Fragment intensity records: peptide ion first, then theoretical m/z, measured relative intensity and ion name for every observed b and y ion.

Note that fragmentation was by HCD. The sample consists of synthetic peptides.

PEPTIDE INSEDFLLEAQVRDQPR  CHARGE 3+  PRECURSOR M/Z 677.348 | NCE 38
{175.119, 31}[y1] {228.134, 39}[b2] {272.172, 25}[y2] {315.166, 8}[b3] {400.230, 100}[y3] {449.746, 4}[y7^2+] {485.265, 50}[y8^2+] {515.257, 13}[y4]
{549.786, 20}[y9^2+] {606.328, 50}[y10^2+] {662.870, 41}[y11^2+] {671.358, 2}[y5] {706.304, 2}[b6] {736.404, 87}[y12^2+] {770.427, 3}[y6] {793.918, 50}[y13^2+]
{858.439, 16}[y14^2+] {898.485, 3}[y7] {901.955, 52}[y15^2+] {958.977, 24}[y16^2+] {969.522, 6}[y8] {1098.565, 6}[y9] {1211.649, 4}[y10] {1324.733, 1}[y11]

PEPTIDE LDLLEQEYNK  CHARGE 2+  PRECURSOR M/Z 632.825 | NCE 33
{147.113, 10}[y1] {229.118, 80}[b2] {261.156, 31}[y2] {342.202, 65}[b3] {424.219, 34}[y3] {455.286, 4}[b4] {462.227, 2}[y7^2+] {518.769, 2}[y8^2+]
{553.262, 24}[y4] {584.329, 2}[b5] {681.320, 33}[y5] {810.363, 100}[y6] {841.430, 1}[b7] {923.447, 70}[y7] {1036.531, 34}[y8] {1151.558, 28}[y9]

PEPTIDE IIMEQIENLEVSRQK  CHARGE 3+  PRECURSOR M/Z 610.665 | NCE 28
{147.113, 2}[y1] {227.175, 17}[b2] {518.305, 4}[y4] {551.796, 3}[y9^2+] {608.338, 5}[y10^2+] {617.373, 4}[y5] {672.367, 13}[y11^2+] {736.889, 19}[y12^2+]
{746.416, 5}[y6] {802.409, 100}[y13^2+] {858.951, 16}[y14^2+] {973.543, 4}[y8] {1102.585, 6}[y9] {1215.669, 2}[y10]

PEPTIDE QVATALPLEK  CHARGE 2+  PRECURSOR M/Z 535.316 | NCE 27
{147.113, 11}[y1] {228.134, 28}[b2] {276.155, 10}[y2] {299.171, 8}[b3] {386.234, 9}[y7^2+] {389.239, 4}[y3] {400.219, 2}[b4] {421.753, 4}[y8^2+]
{486.292, 94}[y4] {584.340, 1}[b6] {599.376, 42}[y5] {670.413, 57}[y6] {771.461, 42}[y7] {842.498, 100}[y8] {923.520, 1}[b9] {941.567, 6}[y9]

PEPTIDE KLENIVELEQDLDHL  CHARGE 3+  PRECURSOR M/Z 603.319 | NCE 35
{132.102, 2}[y1] {242.186, 3}[b2] {249.140, 1}[y4^2+] {269.161, 47}[y2] {299.682, 2}[b5^2+] {349.216, 8}[b6^2+] {370.682, 4}[y6^2+] {371.229, 6}[b3]
{384.188, 31}[y3] {413.737, 4}[b7^2+] {435.204, 1}[y7^2+] {485.272, 19}[b4] {497.272, 21}[y4] {598.356, 100}[b5] {612.299, 40}[y5] {697.424, 34}[b6]
{740.357, 28}[y6] {826.467, 69}[b7] {869.400, 31}[y7] {939.551, 18}[b8] {982.484, 17}[y8] {1068.594, 6}[b9] {1111.527, 13}[y9]

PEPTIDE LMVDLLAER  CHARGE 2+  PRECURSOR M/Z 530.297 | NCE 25
{175.119, 2}[y1] {245.132, 44}[b2] {304.162, 3}[y2] {344.200, 5}[b3] {375.199, 11}[y3] {408.235, 4}[y7^2+] {459.227, 5}[b4] {473.755, 4}[y8^2+]
{488.283, 18}[y4] {572.311, 4}[b5] {601.367, 14}[y5] {716.394, 43}[y6] {815.462, 100}[y7] {946.503, 15}[y8]

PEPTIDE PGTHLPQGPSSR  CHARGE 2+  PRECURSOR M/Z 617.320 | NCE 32
{155.081, 2}[b2] {175.119, 4}[y1] {256.129, 2}[b3] {393.188, 18}[b4] {446.236, 2}[y4] {489.759, 5}[y9^2+] {503.257, 4}[y5] {506.272, 25}[b5]
{540.283, 3}[y10^2+] {568.794, 4}[y11^2+] {631.316, 1}[y6] {728.369, 100}[y7] {841.453, 16}[y8] {978.512, 4}[y9] {1136.581, 1}[y11]

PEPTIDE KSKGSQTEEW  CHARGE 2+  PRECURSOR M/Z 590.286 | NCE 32
{205.097, 100}[y1] {216.134, 16}[b2] {334.140, 14}[y2] {344.229, 6}[b3] {359.198, 9}[b7^2+] {423.719, 16}[b8^2+] {488.241, 32}[b9^2+] {616.341, 23}[b6]
{717.389, 24}[b7] {846.432, 73}[b8] {964.437, 9}[y8] {975.474, 93}[b9] {1051.469, 15}[y9]

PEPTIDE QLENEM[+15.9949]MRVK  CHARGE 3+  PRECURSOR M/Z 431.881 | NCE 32
{147.113, 94}[y1] {242.150, 9}[b2] {246.181, 26}[y2] {267.165, 11}[y4^2+] {340.683, 37}[y5^2+] {371.193, 11}[b3] {402.282, 51}[y3] {405.204, 60}[y6^2+]
{462.225, 51}[y7^2+] {526.747, 43}[y8^2+] {533.323, 100}[y4] {574.265, 9}[b9^2+] {583.289, 9}[y9^2+] {680.358, 43}[y5] {809.401, 20}[y6]

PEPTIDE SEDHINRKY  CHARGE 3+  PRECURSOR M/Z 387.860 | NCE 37
{182.081, 13}[y1] {217.082, 11}[b2] {310.176, 9}[y2] {415.735, 38}[y6^2+] {426.702, 3}[b7^2+] {466.277, 10}[y3] {469.168, 4}[b4] {473.249, 9}[y7^2+]
{537.770, 3}[y8^2+] {580.320, 86}[y4] {693.404, 100}[y5] {830.463, 8}[y6]

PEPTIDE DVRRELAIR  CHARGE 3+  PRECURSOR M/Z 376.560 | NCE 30
{175.119, 59}[y1] {215.103, 6}[b2] {264.156, 18}[b4^2+] {288.203, 35}[y2] {328.677, 18}[b5^2+] {359.240, 100}[y3] {379.238, 29}[y6^2+] {385.219, 12}[b6^2+]
{420.738, 53}[b7^2+] {472.324, 53}[y4] {477.280, 18}[b8^2+] {601.367, 18}[y5]

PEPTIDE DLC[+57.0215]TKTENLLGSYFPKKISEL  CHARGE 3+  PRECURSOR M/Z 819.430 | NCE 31
{132.102, 10}[y1] {229.118, 30}[b2] {389.149, 25}[b3] {407.755, 30}[y7^2+] {481.289, 35}[y8^2+] {481.716, 25}[b8^2+] {538.258, 45}[b9^2+] {562.821, 15}[y9^2+]
{589.356, 20}[y5] {594.800, 15}[b10^2+] {606.337, 15}[y10^2+] {623.311, 15}[b11^2+] {634.848, 45}[y11^2+] {691.390, 20}[y12^2+] {717.451, 10}[y6] {814.503, 100}[y7]
{848.382, 15}[b7] {869.475, 10}[y15^2+] {919.999, 25}[y16^2+] {961.572, 45}[y8] {962.425, 45}[b8] {984.046, 20}[y17^2+] {1034.570, 35}[y18^2+] {1055.056, 10}[b18^2+]
{1075.509, 45}[b9] {1098.572, 10}[b19^2+] {1114.585, 15}[y19^2+] {1124.635, 10}[y9] {1268.688, 45}[y11]

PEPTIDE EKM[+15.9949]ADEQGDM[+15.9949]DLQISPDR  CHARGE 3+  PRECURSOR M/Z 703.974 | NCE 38
{175.119, 59}[y1] {194.103, 2}[y3^2+] {237.619, 1}[y4^2+] {258.145, 7}[b2] {290.146, 3}[y2] {387.199, 39}[y3] {405.180, 5}[b3] {474.231, 100}[y4]
{476.217, 6}[b4] {587.315, 99}[y5] {591.244, 7}[b5] {715.373, 77}[y6] {720.287, 3}[b6] {828.457, 21}[y7] {848.345, 2}[b7] {943.484, 16}[y8]
{1020.394, 5}[b9] {1282.456, 3}[b11]

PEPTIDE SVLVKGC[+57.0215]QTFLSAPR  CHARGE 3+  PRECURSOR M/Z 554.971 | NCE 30
{175.119, 7}[y1] {187.108, 60}[b2] {272.172, 17}[y2] {300.192, 21}[b3] {343.209, 14}[y3] {399.260, 3}[b4] {430.241, 100}[y4] {487.260, 7}[b9^2+]
{543.325, 97}[y5] {632.827, 71}[y11^2+] {682.361, 39}[y12^2+] {690.393, 45}[y6] {738.903, 88}[y13^2+] {744.407, 3}[b7] {791.441, 21}[y7] {872.466, 7}[b8]
{919.500, 2}[y8] {973.514, 8}[b9] {1079.530, 8}[y9] {1136.552, 32}[y10] {1264.647, 6}[y11]